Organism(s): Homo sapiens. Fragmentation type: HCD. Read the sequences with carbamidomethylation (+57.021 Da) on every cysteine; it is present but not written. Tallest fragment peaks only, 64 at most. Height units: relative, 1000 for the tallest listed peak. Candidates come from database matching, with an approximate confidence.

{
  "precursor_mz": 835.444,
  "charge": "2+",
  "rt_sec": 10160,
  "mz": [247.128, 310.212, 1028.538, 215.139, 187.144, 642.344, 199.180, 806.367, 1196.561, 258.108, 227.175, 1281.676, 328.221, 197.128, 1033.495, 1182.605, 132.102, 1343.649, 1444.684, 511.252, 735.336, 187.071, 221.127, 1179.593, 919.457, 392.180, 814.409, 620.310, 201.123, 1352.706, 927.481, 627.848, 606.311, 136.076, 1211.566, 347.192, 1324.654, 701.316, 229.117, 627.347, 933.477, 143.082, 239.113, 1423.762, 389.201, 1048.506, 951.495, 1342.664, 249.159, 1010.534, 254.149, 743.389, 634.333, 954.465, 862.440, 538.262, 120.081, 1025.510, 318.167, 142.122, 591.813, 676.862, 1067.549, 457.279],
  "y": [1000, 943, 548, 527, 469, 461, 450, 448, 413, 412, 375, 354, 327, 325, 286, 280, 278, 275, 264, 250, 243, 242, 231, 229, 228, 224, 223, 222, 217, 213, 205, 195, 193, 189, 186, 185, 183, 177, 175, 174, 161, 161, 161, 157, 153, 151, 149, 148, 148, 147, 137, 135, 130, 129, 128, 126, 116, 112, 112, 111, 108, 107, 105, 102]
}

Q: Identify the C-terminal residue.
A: L/I = leucine or isoleucine.

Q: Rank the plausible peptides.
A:
1) LTLYDIAHTPGVAADL	firm

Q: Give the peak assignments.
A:
y2+	247.128
b3-H2O+	310.212
b9+	1028.538
b2+	215.139
a2+	187.144
y7+	642.344
int. AAD	258.108
b12+	1281.676
b3+	328.221
b2-H2O+	197.128
b11+	1182.605
y1+	132.102
int. PGVAAD	511.252
int. AD	187.071
y12+	1179.593
int. LYD	392.180
b13+	1352.706
b8+	927.481
b5+	606.311
imm(Y)	136.076
y13-H2O+	1324.654
y2-H2O+	229.117
y10-H2O+	933.477
int. AA	143.082
int. HT	239.113
b14+	1423.762
y4+	389.201
y10+	951.495
y13+	1342.664
b9-H2O+	1010.534
int. PGV	254.149
y8+	743.389
y9-H2O+	862.440
y3+	318.167
b11++	591.813
b13++	676.862
Likely co-fragmented peptide: LLTFYNLADCIAEK [z=2] - b2+ 227.175, y3+ 347.192, y5+ 620.310, y6+ 735.336, y7+ 806.367, y8+ 919.457, y9+ 1033.495, y10+ 1196.561, b10+ 1211.566